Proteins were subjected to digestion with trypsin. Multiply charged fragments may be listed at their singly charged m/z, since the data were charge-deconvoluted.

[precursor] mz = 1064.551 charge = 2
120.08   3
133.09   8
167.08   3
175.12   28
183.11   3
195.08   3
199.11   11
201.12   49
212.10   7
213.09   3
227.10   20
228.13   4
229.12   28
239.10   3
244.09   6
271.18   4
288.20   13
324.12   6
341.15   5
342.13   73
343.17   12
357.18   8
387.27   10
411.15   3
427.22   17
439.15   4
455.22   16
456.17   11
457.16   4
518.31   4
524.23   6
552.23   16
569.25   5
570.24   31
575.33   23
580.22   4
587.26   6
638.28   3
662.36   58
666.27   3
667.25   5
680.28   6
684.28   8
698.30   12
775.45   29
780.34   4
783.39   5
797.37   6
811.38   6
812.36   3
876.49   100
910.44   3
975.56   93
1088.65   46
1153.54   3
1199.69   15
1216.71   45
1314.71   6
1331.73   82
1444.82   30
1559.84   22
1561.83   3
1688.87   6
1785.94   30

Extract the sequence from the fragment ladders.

The precursor ion at m/z 1064.551 carries charge 2+, so its neutral mass is 2127.087 Da.

Stepping through the y ions from the C-terminus, beginning from water plus a proton (19.018):
y1 175.12: +156.10 = R
y2 288.20: +113.08 = L/I
y3 387.27: +99.07 = V
y4 518.31: +131.04 = M
y5 575.33: +57.02 = G
y6 662.36: +87.03 = S
y7 775.45: +113.09 = L/I
y8 876.49: +101.04 = T
y9 975.56: +99.07 = V
y10 1088.65: +113.09 = L/I
y11 1216.71: +128.06 = Q
y12 1331.73: +115.02 = D
y13 1444.82: +113.09 = L/I
y14 1559.84: +115.02 = D
y15 1688.87: +129.03 = E
y16 1785.94: +97.07 = P
What remains between the final y ion and the whole peptide (MH+)? 342.15 = an unread stretch

From a start of one proton (1.007), the b ions read from the N-terminal end:
b2 229.12: +228.11 = tentatively D + L/I, or E + V, or M + P, order unknown
b 569.25: +340.13 = an unread stretch
b 684.28: +115.03 = D
b 797.37: +113.09 = L/I
b 1153.54: +356.17 = an unread stretch

Given the precursor mass, the b ion at 229.12 and the y ion at 1785.94 break bonds that are 114.04 apart: N

The steps fix [gap 228.11]NPEDLDQLVTLSGMVLR, where a mass stands for residues that they leave open. Mass does not tell L from I, so L stands for either.

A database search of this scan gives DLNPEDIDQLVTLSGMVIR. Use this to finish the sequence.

DL weighs 228.111, for the gap of 228.11.
The peptide's calculated mass is 2127.088 Da.

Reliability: very high
Peak labels:
175.12 y(1) +R
288.20 y(2) +I
387.27 y(3) +V
518.31 y(4) +M
575.33 y(5) +G
662.36 y(6) +S
775.45 y(7) +L
876.49 y(8) +T
975.56 y(9) +V
1088.65 y(10) +L
1216.71 y(11) +Q
1331.73 y(12) +D
1444.82 y(13) +I
1559.84 y(14) +D
1688.87 y(15) +E
1785.94 y(16) +P
229.12 b(2) +DL
569.25 b(5) +NPE
684.28 b(6) +D
797.37 b(7) +I
1153.54 b(10) +DQL
271.18 y(2)-17
1199.69 y(11)-17
1314.71 y(12)-17
552.23 b(5)-17
666.27 b(6)-18
667.25 b(6)-17
780.34 b(7)-17
201.12 a(2)
199.11 internal PE-28
212.10 internal NP
227.10 internal PE
228.13 internal LN
244.09 internal DQ
324.12 internal PED-18
341.15 internal NPE
342.13 internal PED
357.18 internal IDQ
455.22 internal PEDI
456.17 internal NPED
570.24 internal PEDID
698.30 internal PEDIDQ